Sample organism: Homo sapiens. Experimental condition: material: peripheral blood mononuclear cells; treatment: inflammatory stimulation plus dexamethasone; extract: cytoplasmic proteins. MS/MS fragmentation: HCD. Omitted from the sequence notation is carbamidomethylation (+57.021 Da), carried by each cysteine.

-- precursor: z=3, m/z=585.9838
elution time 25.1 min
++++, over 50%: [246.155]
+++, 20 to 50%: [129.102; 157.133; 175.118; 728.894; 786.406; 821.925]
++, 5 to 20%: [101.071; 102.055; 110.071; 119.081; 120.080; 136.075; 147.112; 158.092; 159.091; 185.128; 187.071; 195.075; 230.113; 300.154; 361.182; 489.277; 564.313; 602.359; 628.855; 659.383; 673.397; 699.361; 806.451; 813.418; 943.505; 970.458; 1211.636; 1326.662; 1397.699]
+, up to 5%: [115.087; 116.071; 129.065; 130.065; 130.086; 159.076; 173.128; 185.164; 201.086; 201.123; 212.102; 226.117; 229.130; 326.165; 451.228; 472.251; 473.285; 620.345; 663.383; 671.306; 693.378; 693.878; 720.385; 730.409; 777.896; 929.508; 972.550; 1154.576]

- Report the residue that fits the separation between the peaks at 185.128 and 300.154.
  The residue matching the gap of 115.026 is aspartate (D), residue mass 115.027.

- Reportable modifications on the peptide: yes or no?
  No reportable modification.

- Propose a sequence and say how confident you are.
  IADAEQRGELALKDAR [0.99]

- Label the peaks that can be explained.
  immonium Q = 101.071, immonium E = 102.055, a2 = 157.133, y1-NH3 = 158.092, internal-AD-CO = 159.076, y1 = 175.118, b2 = 185.128, internal-AD = 187.071, internal-AE = 201.086, y2-NH3 = 229.130, y2 = 246.155, b3 = 300.154, y3 = 361.182, y4-NH3 = 472.251, y4 = 489.277, y5 = 602.359, y11-NH3++ = 620.345, y11++ = 628.855, y6 = 673.397, y12++ = 693.378, y12++ 13C = 693.878, y13-NH3++ = 720.385, y13++ = 728.894, y14-NH3++ = 777.896, y14++ = 786.406, y15-NH3++ = 813.418, y15++ = 821.925, b9 = 970.458, y9 = 972.550, b11 = 1154.576

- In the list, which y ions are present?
  y1, y2, y3, y4, y5, y6, y9, y11, y12, y13, y14 and y15.

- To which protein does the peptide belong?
  Keratin, type II cytoskeletal 75 (KRT75, O95678), residues 395 to 410 (shared; other genes: 1).

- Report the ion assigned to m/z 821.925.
  The ion y15++ accounts for m/z 821.925: the last 15 residues (ADAEQRGELALKDAR), charge 2+.